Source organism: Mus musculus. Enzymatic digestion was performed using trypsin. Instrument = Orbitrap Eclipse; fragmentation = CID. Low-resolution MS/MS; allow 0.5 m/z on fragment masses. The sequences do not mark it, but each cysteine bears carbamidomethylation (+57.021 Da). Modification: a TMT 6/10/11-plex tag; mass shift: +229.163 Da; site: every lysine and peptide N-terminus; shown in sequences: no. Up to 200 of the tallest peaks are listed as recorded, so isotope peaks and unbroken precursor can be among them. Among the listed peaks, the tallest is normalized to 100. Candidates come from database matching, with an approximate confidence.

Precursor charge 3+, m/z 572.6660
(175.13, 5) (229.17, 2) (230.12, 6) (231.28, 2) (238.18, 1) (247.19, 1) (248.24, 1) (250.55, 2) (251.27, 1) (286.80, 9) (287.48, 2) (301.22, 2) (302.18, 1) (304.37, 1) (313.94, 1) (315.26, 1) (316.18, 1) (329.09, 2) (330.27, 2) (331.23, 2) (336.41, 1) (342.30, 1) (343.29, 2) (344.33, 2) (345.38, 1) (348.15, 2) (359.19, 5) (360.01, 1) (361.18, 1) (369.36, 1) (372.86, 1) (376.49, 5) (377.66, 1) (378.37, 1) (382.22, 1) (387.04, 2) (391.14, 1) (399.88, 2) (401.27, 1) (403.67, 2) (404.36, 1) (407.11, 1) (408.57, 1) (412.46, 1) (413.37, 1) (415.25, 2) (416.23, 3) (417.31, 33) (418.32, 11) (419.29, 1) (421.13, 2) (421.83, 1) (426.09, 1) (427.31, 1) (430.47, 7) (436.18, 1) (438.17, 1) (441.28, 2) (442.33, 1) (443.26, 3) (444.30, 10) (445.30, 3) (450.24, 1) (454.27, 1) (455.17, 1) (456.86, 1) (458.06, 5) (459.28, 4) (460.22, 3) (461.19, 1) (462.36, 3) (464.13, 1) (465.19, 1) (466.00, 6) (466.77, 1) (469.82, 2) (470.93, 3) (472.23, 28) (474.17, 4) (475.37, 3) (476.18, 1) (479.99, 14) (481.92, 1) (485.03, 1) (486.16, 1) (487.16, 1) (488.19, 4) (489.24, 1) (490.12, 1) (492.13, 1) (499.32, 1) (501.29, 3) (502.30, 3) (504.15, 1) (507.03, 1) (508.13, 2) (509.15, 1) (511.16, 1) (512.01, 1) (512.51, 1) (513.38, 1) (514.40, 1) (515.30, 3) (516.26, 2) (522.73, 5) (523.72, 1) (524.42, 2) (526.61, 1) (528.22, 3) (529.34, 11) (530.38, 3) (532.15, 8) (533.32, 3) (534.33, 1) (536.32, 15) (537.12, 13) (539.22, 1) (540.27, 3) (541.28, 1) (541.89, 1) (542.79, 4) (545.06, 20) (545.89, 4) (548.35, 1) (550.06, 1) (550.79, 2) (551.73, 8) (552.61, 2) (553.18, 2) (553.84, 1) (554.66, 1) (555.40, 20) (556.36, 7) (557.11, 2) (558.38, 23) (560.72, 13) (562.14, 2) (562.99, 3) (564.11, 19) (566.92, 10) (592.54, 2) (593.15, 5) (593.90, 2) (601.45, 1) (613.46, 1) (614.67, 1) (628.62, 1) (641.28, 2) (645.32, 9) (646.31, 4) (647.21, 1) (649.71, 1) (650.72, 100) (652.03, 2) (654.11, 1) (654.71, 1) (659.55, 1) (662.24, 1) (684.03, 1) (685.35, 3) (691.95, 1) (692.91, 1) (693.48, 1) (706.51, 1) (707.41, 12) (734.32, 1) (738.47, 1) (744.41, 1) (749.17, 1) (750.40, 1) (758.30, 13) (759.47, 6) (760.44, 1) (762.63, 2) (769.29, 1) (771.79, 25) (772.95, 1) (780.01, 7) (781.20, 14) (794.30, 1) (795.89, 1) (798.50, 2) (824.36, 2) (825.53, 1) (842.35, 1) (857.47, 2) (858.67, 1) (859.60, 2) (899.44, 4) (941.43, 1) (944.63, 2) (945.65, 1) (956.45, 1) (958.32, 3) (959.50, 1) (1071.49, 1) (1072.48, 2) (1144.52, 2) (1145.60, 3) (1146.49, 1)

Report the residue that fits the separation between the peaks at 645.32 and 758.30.
The peaks are 112.98 apart, matching leucine or isoleucine (L/I) with residue mass 113.08.

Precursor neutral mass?
Applying (m/z − 1.00728) × 3 yields 1714.976 Da.

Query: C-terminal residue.
R, that is, arginine.

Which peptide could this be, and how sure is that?
ARDVTSVLIDLER
Assignment confidence: 99%

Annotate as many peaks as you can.
650.72 b10++
417.31 y3
771.79 b12++
564.11 y10-H2O++ or y10-NH3++
536.32 b8++
479.99 b7++
758.30 y6
707.41 b11++
418.32 y3 iso1
566.92 p-H2O+++
645.32 y5
286.80 b3++
532.15 y4
759.47 y6 iso1
175.13 y1
646.31 y5 iso1
533.32 y4 iso1
1144.52 y10
301.22 b1

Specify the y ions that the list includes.
y1, y3, y4, y5, y6 and y10.